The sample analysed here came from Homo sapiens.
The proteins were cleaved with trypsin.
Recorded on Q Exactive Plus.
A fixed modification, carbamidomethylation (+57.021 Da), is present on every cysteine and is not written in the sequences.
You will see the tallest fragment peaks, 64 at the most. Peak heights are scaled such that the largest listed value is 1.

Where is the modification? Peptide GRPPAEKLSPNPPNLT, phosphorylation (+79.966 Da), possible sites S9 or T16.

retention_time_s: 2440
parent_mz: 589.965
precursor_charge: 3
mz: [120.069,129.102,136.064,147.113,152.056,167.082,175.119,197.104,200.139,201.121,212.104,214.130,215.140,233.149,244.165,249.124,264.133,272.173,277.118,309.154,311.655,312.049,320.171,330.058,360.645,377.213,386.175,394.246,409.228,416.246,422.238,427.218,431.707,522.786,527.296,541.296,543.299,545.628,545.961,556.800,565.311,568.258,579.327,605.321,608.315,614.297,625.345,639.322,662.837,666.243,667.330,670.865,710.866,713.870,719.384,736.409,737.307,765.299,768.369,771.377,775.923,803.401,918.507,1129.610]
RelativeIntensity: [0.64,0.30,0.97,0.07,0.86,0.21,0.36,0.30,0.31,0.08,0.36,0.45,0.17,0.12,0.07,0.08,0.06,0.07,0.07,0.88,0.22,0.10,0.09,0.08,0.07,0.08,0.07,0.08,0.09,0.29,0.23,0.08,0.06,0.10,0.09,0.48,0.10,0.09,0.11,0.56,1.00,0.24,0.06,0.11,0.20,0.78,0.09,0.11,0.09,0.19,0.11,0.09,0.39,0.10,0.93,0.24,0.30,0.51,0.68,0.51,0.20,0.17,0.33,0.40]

GRPPAEKLS(ph)PNPPNLT, modified at S9. The evidence from y5+ at 541.296, b11++ at 614.297 and b14++ at 768.369 fits S9 and not T16.

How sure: secure, 99%
What each peak is: 233.15 y2+ | 541.30 y5+ | 214.13 b2+ | 608.32 b6+ | 736.41 b7+ | 614.30 b11++ | 768.37 b14++ | 215.14 y2-H2O+ | 427.22 y4-NH3+ | 197.10 b2-NH3+ | 719.38 b7-NH3+ | 416.25 b8-H2O++ | 918.51 b9-H3PO4+ | 1129.61 b11-H3PO4+ | 565.31 b11-H3PO4++ | 775.92 b15-H3PO4++ | 309.15 int(PNP) | 422.24 int(PPNL)